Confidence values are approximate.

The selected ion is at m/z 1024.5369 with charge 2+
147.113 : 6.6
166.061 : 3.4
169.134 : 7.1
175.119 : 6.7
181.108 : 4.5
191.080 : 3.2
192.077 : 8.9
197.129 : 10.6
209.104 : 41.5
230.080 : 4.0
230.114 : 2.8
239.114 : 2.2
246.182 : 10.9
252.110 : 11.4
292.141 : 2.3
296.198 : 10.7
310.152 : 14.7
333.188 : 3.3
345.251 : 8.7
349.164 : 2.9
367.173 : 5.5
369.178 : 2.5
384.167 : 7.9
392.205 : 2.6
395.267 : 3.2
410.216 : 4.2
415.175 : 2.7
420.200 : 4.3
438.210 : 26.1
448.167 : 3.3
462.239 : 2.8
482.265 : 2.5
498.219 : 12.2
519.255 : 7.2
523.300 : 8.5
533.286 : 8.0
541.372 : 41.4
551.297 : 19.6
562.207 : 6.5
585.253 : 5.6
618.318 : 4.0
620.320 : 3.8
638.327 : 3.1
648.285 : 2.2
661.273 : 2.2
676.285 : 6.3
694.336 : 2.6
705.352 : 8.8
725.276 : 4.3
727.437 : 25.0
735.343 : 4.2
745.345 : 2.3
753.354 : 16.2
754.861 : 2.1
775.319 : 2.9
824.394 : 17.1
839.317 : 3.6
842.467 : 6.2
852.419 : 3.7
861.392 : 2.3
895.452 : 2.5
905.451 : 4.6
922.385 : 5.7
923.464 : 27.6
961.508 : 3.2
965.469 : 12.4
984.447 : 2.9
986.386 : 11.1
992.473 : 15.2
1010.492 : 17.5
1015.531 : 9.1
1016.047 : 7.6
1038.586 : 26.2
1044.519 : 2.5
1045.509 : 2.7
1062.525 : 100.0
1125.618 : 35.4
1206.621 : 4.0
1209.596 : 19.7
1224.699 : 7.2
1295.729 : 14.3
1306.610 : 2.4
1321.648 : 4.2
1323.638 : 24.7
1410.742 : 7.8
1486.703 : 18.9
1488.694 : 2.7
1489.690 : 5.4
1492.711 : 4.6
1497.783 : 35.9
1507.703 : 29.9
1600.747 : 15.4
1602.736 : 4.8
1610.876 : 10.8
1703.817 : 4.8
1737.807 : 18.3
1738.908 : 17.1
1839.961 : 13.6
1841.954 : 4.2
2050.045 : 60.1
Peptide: AHTGAISDAVSPVDGEPVVVK [0.99]
Modifications: none
Mass error: +0.3 ppm
Explained intensity: 57%
Residues whose order the peaks leave open: A1-H2, P12-V13, G15-E16, P17-V18
Annotation:
mz,ion
209.104,b2
541.372,y5
1497.783,y15
1125.618,y11
1507.703,b16
923.464,b10
1038.586,y10
438.210,b5
727.437,y7
551.297,b6
1010.492,b11
824.394,b9
753.354,b8
992.473,b11-H2O
310.152,b3
1295.729,y13
1839.961,y19
498.219,int. PVDGE
246.182,y2
1610.876,y16
296.198,int. PVV
197.129,int. PV
1015.531,p-H2O++
345.251,y3
523.300,a6
533.286,b6-H2O
1410.742,y14
1224.699,y12
169.134,int. PV-CO
147.113,y1
842.467,y8
367.173,b4
1489.690,b16-H2O
1703.817,b18
905.451,b10-H2O
181.108,a2
420.200,b5-H2O
410.216,a5
1321.648,b14
735.343,b8-H2O
1206.621,b13
620.320,b7-H2O
852.419,b18++
395.267,int. PVVV
638.327,b7
349.164,b4-H2O
462.239,b10++
230.114,int. TGA
369.178,int. PVDG
745.345,b16-H2O++
292.141,b3-H2O
239.114,int. HT

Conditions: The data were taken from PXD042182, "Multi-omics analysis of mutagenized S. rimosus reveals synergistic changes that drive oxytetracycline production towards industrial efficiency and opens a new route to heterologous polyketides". The material is from Streptomyces rimosus subsp. rimosus. The sample: material: cells. Proteolysis: trypsin. Data acquired on Q Exactive HF. Charge deconvolution was applied to those fragments whose charge was readable.